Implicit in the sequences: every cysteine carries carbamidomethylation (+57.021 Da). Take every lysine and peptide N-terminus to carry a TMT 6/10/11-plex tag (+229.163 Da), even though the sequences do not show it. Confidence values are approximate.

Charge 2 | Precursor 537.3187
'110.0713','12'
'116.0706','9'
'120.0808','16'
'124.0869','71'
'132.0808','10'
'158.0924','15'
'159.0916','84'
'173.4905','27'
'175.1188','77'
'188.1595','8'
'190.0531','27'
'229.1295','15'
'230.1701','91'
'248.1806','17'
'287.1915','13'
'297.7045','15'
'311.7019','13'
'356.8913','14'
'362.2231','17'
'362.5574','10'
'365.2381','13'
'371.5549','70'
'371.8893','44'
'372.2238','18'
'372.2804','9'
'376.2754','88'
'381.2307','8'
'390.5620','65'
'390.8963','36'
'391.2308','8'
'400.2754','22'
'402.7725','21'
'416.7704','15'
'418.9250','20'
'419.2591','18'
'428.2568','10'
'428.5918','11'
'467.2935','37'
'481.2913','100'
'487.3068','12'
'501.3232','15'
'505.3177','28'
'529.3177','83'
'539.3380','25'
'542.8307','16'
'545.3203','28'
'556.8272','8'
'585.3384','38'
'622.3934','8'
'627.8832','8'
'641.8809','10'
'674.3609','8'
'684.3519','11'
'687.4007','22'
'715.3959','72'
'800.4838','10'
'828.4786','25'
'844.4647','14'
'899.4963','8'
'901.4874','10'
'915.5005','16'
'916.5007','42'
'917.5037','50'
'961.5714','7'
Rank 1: GLEWLAR
Chance of being right: 99%
PTMs: only the fixed ones
Bond coverage: 6 of 6
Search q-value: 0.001
Observed mass: 1072.623 Da
Peaks accounted for:
230.1701: cleaved tag
159.0916: imm. W
529.3177: b3
175.1188: y1
715.3959: b4
545.3203: y4
828.4786: b5
687.4007: a4
400.2754: b2
229.1295: y2-NH3
158.0924: y1-NH3
501.3232: a3
287.1915: b1
800.4838: a5
372.2804: a2
674.3609: y5

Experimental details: The sample was prepared from Sus scrofa domesticus. Experimental condition: strain: Large White; material: myocardial tissue. Proteins were subjected to digestion with trypsin. Note that the data were acquired on Orbitrap Fusion with HCD fragmentation.